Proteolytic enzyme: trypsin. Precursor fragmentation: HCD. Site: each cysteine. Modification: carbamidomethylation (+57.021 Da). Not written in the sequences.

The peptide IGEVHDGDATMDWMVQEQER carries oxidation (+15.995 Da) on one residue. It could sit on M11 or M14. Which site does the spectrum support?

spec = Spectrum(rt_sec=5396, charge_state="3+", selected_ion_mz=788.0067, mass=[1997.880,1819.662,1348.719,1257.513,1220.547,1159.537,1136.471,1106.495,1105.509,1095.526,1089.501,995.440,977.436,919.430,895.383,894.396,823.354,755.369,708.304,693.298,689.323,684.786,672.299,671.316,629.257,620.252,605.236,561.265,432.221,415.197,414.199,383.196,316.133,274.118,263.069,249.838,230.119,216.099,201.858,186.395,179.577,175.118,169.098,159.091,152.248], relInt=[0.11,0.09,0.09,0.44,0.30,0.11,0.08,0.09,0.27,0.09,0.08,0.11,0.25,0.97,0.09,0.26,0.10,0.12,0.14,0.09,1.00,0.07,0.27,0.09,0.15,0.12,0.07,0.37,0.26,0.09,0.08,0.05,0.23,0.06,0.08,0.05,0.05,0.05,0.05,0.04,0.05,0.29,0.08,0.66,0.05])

Putting the modification on M11 matches y7 at 919.430, y9 at 1220.547 and b12 at 1257.513; putting it on M14 does not. Site: M11. Peptide: IGEVHDGDATM[+15.9949]DWMVQEQER.

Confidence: secure
Labelled peaks: 689.323 (y5); 919.430 (y7); 159.091 (imm W); 1257.513 (b12); 561.265 (y4); 1220.547 (y9); 175.118 (y1); 1105.509 (y8); 672.299 (y5-NH3); 432.221 (y3); 894.396 (b9); 977.436 (b10-H2O); 629.257 (b12²⁺); 620.252 (b12-H2O²⁺); 995.440 (b10); 823.354 (b8); 415.197 (y3-NH3); 671.316 (y5-H2O); 263.069 (M[+15.9949]D internal)